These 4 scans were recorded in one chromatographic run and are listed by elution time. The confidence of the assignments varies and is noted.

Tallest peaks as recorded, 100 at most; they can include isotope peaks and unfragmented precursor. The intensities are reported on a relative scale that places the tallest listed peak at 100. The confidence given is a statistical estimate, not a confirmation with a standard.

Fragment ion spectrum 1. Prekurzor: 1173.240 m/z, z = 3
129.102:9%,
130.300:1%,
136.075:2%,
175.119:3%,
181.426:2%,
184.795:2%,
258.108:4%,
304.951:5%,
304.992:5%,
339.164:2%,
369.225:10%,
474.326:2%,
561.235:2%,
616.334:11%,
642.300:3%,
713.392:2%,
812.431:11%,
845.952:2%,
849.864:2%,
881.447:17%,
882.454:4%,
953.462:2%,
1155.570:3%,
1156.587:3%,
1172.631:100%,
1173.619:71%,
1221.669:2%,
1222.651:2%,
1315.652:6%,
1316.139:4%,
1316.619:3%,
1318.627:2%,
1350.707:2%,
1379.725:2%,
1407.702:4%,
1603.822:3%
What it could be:
1) GEAMATVVKPEESPAEVTSPVGPEKDPGSAAEPPR as its M+1 isotope: 60%
Fragment matches: 881.447 y9+, 369.225 y3+, 1315.652 y26++, 258.108 b3+, 1407.702 y14+, 882.454 y9+ isotope, 175.119 y1+, 1603.822 y16+, 642.300 b7-H2O+, 561.235 b6+, 1318.627 b26++

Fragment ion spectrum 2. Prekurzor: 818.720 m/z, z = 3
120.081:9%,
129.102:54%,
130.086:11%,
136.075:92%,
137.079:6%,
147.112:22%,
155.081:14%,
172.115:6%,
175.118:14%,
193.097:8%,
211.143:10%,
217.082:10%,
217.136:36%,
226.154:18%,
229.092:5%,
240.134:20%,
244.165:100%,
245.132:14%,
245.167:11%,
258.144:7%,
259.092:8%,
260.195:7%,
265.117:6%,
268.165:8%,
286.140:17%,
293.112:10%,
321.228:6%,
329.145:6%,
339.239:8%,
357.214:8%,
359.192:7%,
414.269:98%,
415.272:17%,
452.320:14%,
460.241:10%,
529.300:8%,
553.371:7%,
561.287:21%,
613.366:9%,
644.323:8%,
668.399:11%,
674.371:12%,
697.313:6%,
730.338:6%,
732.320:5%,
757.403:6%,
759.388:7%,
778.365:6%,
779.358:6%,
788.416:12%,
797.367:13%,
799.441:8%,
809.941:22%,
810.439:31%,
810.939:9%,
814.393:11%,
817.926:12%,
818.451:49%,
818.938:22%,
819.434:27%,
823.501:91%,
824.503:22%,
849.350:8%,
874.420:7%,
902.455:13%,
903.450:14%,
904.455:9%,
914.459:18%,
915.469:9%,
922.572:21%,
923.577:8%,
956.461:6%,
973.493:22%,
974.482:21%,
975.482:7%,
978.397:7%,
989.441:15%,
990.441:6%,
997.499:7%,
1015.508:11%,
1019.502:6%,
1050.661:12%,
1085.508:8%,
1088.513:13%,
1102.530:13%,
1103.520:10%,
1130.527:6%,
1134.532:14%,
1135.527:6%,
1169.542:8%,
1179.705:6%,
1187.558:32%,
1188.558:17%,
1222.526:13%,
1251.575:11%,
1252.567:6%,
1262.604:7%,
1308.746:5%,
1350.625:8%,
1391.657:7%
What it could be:
1) KPLLTDMDTN[+0.9840]GYEANNLTTDPK as its M+2 isotope: 90%
Fragment matches: 244.165 y2+, 136.075 imm. Y, 129.102 y1-H2O+, 1187.558 b11+, 973.493 y9+, 147.112 y1+, 561.287 y5+, 914.459 b8+, 226.154 b2+, 1188.558 b11+ isotope, 452.320 b4+, 902.455 y8+, 1102.530 y10+, 674.371 y6+, 788.416 y7+, 1015.508 b9+, 245.167 y2+ isotope, 668.399 b6+, 130.086 y1-NH3+, 460.241 y4+, 915.469 b8+ isotope, 339.239 b3+, 1350.625 b12+, 1085.508 y10-NH3+, 799.441 b7+, 1169.542 b11-H2O+, 997.499 b9-H2O+, 359.192 y3+, 553.371 b5+, 956.461 y9-NH3+, 137.079 imm. Y isotope, 321.228 b3-H2O+, 1130.527 b10+

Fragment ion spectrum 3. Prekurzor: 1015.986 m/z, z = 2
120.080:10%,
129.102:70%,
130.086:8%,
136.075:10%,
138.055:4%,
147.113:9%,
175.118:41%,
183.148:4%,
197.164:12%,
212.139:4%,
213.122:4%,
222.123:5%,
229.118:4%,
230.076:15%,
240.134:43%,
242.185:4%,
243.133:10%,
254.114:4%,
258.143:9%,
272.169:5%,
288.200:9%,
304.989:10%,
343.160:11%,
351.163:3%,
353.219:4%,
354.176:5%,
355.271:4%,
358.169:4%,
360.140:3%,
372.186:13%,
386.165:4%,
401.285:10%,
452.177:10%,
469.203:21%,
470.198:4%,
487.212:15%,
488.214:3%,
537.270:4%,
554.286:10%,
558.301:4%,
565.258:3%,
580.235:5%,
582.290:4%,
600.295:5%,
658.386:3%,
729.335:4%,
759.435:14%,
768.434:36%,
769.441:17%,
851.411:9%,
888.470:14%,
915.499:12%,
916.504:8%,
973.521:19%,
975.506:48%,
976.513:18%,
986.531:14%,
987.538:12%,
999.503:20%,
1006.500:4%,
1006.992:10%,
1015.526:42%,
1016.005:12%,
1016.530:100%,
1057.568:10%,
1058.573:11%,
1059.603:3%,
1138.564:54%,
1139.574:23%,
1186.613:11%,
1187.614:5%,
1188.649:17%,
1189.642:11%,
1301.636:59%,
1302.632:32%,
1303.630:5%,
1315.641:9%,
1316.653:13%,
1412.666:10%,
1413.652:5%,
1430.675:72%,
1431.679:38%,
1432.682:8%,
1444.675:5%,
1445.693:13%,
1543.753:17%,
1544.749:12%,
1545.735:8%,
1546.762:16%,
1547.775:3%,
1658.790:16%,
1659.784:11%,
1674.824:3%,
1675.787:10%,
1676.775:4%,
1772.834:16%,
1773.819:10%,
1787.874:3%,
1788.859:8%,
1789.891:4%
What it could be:
1) EKNDIEYYSETQELLR as its M+1 isotope: 99%
Fragment matches: 1430.675 y11+, 1301.636 y10+, 1138.564 y9+, 975.506 y8+, 240.134 b2-H2O+, 175.118 y1+, 1431.679 y11+ isotope, 1302.632 y10+ isotope, 1139.574 y9+ isotope, 469.203 b4-H2O+, 976.513 y8+ isotope, 1543.753 y12+, 1658.790 y13+, 1772.834 y14+, 230.076 internal-ND, 487.212 b4+, 888.470 y7+, 759.435 y6+, 372.186 b3+, 1544.749 y12+ isotope, 343.160 internal-NDI, 1659.784 y13+ isotope, 243.133 internal-IE, 1412.666 y11-H2O+, 136.075 imm. Y, 401.285 y3+, 258.143 b2+, 288.200 y2+, 1432.682 y11+ 2nd isotope, 600.295 b5+, 1413.652 y11-NH3+, 354.176 b3-H2O+, 1303.630 y10+ 2nd isotope, 229.118 internal-DI, 729.335 b6+, 358.169 internal-KND, 582.290 b5-H2O+, 658.386 y5+, 488.214 b4+ isotope

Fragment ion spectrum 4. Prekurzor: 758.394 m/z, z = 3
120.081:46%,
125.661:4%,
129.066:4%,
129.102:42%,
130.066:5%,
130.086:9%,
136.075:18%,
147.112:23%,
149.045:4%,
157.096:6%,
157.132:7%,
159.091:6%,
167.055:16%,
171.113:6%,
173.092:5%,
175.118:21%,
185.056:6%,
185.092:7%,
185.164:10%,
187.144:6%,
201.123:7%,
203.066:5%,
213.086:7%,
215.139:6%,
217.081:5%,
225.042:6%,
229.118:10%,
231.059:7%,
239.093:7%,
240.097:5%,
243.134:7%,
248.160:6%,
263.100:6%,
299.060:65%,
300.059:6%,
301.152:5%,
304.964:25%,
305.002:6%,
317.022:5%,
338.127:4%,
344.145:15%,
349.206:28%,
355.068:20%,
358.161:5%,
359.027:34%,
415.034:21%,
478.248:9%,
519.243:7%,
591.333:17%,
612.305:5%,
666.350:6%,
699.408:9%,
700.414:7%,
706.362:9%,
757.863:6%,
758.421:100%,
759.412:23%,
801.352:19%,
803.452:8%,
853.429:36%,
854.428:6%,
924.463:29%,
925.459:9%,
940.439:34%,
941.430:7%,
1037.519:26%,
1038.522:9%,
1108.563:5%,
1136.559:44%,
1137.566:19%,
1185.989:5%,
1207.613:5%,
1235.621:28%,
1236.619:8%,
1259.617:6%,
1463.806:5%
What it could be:
1) DDLVERPDPVVLAFDIETTK as its M+1 isotope: 99%
Fragment matches: 120.081 imm. F, 1136.559 b10+, 129.102 y1-H2O+, 853.429 y7+, 940.439 b8+, 924.463 y8+, 349.206 y3+, 1235.621 b11+, 147.112 y1+, 1137.566 b10+ isotope, 591.333 y5+, 344.145 b3+, 229.118 internal-DL, 478.248 y4+, 130.086 y1-NH3+, 706.362 y6+, 925.459 y8+ isotope, 1236.619 b11+ isotope, 243.134 internal-IE, 231.059 b2+, 519.243 b9++, 201.123 internal-DL-CO, 213.086 internal-PD, 185.092 internal-PD-CO, 666.350 b12-NH3++, 854.428 y7+ isotope, 248.160 y2+, 263.100 internal-FD, 215.139 internal-IE-CO, 203.066 a2+, 358.161 internal-DIE, 1108.563 a10+

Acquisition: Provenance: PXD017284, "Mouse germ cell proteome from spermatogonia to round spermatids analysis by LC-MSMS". Organism: Mus musculus. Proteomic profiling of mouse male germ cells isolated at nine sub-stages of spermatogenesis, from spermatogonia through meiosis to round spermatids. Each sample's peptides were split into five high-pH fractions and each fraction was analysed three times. Lysis in urea/thiourea/SDS buffer, DTT reduction, IAM alkylation, trypsin digestion; high-pH reversed-phase fractionation into five fractions; Ultimate 3000 nanoLC with Q Exactive HF data-dependent MS/MS. Sample details: material: male germ cells; fraction: fraction 1. Proteins were digested with trypsin. Setup: Q Exactive HF, HCD.